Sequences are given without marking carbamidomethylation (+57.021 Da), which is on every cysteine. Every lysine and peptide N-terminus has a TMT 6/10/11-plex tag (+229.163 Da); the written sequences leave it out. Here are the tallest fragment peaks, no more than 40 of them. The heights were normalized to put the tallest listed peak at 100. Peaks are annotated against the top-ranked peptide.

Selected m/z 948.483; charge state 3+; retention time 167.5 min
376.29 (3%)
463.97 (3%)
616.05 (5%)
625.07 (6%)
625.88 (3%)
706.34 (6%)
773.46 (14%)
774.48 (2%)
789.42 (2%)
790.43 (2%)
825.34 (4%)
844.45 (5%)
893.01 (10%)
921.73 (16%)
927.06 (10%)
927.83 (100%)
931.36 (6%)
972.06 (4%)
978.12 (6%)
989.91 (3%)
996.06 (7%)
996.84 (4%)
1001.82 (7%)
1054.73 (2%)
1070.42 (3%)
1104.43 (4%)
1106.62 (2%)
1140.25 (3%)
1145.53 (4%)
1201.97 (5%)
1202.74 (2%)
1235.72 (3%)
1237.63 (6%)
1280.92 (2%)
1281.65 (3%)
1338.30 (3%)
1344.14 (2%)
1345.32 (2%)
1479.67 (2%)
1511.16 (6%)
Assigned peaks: 376.29 y1 | 706.34 y4 | 927.83 b14^2+ | 996.06 b15^2+ | 789.42 y11-18^2+
First choice: LQTTLTCNSMVLFDHM[Oxidation]GCLK - 55%; else LQTTLTCNSM[Oxidation]VLFDHMGCLK - 5%

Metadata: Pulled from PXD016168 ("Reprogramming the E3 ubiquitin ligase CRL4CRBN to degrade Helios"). The sample is from Homo sapiens. Recorded for this sample: run type: fraction series; strain: Jurkat; material: cells; health: T-cell acute lymphoblastic leukemia cell line; time: 4 hours; tmt channels: vehicle (DMSO) x3, ALV1 1 µM, ALV2 1 µM; fraction: 5. Digestion enzyme: trypsin. These are CID spectra acquired on Orbitrap Fusion Lumos. The fragment scans are low resolution (about ±0.5 m/z).